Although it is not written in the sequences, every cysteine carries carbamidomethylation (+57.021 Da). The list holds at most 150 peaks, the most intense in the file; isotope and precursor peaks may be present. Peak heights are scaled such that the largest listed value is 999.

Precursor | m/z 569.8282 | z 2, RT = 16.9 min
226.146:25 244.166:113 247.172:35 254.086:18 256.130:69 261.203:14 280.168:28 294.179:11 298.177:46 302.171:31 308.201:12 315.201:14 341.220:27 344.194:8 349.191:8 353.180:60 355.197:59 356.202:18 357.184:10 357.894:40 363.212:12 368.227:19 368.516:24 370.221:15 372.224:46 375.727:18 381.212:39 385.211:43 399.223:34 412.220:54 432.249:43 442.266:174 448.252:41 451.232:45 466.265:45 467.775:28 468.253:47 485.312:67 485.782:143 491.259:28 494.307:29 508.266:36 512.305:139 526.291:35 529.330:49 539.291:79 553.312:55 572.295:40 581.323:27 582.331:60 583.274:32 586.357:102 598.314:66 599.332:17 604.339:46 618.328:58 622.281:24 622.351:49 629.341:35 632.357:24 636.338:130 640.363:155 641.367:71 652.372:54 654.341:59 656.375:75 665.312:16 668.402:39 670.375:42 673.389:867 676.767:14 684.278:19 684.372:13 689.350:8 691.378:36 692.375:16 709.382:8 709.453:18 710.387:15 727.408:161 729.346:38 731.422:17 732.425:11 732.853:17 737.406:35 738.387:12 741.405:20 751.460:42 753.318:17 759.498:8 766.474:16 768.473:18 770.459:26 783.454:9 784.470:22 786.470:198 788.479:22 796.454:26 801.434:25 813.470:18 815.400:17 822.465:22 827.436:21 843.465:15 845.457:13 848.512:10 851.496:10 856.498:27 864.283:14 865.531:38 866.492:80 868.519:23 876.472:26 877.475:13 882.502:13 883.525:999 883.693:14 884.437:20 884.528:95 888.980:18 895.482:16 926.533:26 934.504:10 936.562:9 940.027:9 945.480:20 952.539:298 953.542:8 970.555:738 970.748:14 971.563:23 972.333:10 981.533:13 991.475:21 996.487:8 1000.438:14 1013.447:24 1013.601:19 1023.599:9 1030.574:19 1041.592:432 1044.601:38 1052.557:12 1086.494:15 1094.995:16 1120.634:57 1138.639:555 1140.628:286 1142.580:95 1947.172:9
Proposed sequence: PASPISTIQPK
Confidence: 0.99
Mass error: +2.2 ppm
Share of listed intensity explained: 64%
Bond coverage: 9 of 10
From protein: Complement component C8 gamma chain (C8G, P07360)
Protein positions: 29-39
Protein's organism: Homo sapiens
Interpreted peaks: 244.166: y_2, 372.224: y_3, 485.312: y_4, 586.357: y_5, 673.389: y_6, 786.470: y_7, 883.525: y_8, 442.266: y_8^2, 970.555: y_9, 485.782: y_9^2, 1041.592: y_10, 256.130: b_3, 353.180: b_4, 466.265: b_5, 654.341: b_7, 895.482: b_9, 355.197: y_3-NH3, 866.492: y_8-NH3, 952.539: y_9-H2O, 448.252: b_5-H2O, 636.338: b_7-H2O, 1138.639: prec, 280.168: int(SPI-H2O), 298.177: int(SPI), 302.171: int(IST), 385.211: int(SPIS), 399.223: int(PIST), 512.305: int(PISTI), 640.363: int(PISTIQ), 356.202: y_3-NH3 isotope, 641.367: int(PISTIQ) isotope, 884.528: y_8 isotope, 953.542: y_9-H2O isotope, 971.563: y_9 isotope

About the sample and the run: Source organism: Homo sapiens. Cleaved with trypsin. Mass spectrometer: maXis.